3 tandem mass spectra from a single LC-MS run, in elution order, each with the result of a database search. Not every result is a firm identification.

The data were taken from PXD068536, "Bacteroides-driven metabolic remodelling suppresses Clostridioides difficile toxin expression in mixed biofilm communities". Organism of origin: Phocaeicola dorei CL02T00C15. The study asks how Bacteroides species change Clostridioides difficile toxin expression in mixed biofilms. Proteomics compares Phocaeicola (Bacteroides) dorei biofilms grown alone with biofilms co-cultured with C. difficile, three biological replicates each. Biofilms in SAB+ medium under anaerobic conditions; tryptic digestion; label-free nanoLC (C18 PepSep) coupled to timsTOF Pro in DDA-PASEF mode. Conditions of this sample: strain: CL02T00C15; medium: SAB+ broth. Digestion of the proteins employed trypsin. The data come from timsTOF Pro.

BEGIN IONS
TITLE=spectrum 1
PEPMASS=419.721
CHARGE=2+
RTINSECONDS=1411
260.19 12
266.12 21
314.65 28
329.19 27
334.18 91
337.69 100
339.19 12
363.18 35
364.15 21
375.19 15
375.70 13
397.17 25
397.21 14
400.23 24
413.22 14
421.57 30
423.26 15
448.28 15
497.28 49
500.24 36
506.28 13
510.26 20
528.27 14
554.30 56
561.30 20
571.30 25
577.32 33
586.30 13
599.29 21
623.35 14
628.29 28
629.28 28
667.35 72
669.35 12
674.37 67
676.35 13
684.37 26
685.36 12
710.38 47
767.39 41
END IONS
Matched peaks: y_2 +LK 260.19; y_4 +ST 448.28; y_5 +E 577.32; y_6 +P 674.37; y_6^2 337.69
Candidate peptides:
1. YPESTLK via the M+1 peak	0.95
Monoisotopic mass: 836.4280 Da
Matched intensity: 19%
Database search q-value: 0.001
Residues whose order the peaks leave open: S4-T5, L6-K7

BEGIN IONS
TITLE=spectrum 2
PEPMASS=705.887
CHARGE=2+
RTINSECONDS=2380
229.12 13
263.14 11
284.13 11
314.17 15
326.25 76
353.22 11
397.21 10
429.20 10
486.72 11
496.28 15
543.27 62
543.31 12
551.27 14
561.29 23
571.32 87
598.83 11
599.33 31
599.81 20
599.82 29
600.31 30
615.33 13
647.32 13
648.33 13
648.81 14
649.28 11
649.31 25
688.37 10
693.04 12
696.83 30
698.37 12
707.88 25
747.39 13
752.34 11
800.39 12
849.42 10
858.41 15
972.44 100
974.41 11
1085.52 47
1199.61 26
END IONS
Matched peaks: y_5 571.32; y_7 +ND 800.39; y_9 +N[+0.9840]G 972.44; y_9^2 486.72; y_10 +I 1085.52; y_10^2 543.27; y_11^2 +I 599.81; b_3 +VII 326.25; internal PDA 284.13; internal PDAI 397.21
Candidate peptides:
1. VIIIN[+0.9840]GNDPDAIR	0.45
2. VIIINGN[+0.9840]DPDAIR	0.20
The peaks do not settle the modification site.

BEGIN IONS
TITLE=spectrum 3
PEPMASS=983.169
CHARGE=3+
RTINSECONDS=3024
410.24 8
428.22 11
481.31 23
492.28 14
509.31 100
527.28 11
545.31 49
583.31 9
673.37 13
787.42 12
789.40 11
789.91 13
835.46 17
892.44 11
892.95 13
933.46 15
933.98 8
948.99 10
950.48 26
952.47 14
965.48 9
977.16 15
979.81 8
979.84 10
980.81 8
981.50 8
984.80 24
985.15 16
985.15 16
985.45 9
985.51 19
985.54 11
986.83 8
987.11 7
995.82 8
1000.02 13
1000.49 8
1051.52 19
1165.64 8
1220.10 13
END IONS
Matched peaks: y_5 545.31; y_7 +GA 673.37; y_8 +N 787.42; y_9 +Y 950.48; y_10 +T 1051.52; y_15^2 789.40; y_23^2 1220.10; b_4 410.24; b_5 +V 509.31; b_8 +PQT 835.46; y_9-NH3 933.46; b_5-NH3 492.28; a_5 481.31; precursor-H2O^3 977.16; internal PQTT 428.22
Candidate peptides:
1. VVNPVPQTTFTGEN[+0.9840]GLQLTYNGAPMLGK	0.85
Monoisotopic mass: 2946.4797 Da
Matched intensity: 55%
Residues whose order the peaks leave open: V1-P4, P6-T8, T9-E13, N14-L18, G22-A23, P24-K28